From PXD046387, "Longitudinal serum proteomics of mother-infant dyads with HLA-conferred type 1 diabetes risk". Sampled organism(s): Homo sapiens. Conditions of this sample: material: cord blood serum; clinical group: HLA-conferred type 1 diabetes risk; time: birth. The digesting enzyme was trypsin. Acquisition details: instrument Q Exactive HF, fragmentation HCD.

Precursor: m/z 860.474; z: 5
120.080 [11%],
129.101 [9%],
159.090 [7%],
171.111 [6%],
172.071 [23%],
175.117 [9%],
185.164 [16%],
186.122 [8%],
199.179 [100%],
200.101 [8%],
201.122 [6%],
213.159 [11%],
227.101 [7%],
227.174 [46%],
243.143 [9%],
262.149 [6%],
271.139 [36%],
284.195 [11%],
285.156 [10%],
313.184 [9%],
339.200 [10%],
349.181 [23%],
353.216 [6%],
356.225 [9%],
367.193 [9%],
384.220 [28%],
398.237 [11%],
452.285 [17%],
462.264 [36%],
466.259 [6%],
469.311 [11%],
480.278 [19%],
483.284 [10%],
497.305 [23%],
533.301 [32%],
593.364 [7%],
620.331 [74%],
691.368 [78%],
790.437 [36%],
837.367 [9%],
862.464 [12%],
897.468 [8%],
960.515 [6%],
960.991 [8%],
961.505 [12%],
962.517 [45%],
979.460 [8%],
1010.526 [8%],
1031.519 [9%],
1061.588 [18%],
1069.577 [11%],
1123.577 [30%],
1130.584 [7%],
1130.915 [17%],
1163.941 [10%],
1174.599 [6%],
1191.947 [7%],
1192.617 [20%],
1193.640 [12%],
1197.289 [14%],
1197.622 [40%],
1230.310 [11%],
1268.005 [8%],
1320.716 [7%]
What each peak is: a2 at 199.179 | y7 at 691.368 | y6 at 620.331 | b2 at 227.174 | y10 at 962.517 | y33³⁺ 13C at 1197.622 | y8 at 790.437 | y4 at 462.264 | int. GNV at 271.139 | y5 at 533.301 | y21²⁺ at 1123.577 | int. LGNV at 384.220 | y3 at 349.181 | int. GN at 172.071 | b5 at 497.305 | y12 at 1192.617 | b5-NH3 at 480.278 | y11 at 1061.588 | y31³⁺ 13C at 1130.915 | int. VL-CO at 185.164 | y33³⁺ at 1197.289 | a5 at 469.311 | b4 at 398.237 | b3 at 284.195 | int. VL at 213.159 | y34³⁺ at 1230.310 | imm F at 120.080 | int. LGN at 285.156 | y28³⁺ at 1031.519 | y1 at 175.117 | y19²⁺ at 1010.526 | y18²⁺ at 960.991 | y35³⁺ at 1268.005 | int. QA at 200.101 | int. GK at 186.122 | b6-NH3 at 593.364 | y13 at 1320.716 | imm W at 159.090 | y31³⁺ at 1130.584 | int. PE at 227.101 | int. LG at 171.111 | y2 at 262.149 | int. VT at 201.122
Possible peptides:
1) LLGNVLVTVLAIHFGKEFTPEVQASWQKMVTAVASALSSR (confident)
Modified residues: none
Backbone bonds with an ion: 23 of 39
Taxon: Homo sapiens
Neutral mass: 4297.334 Da
Residues the ladder does not order: T8-V9, L10-I12, H13-T19, P20-E21, Q23-Q27, T31-A32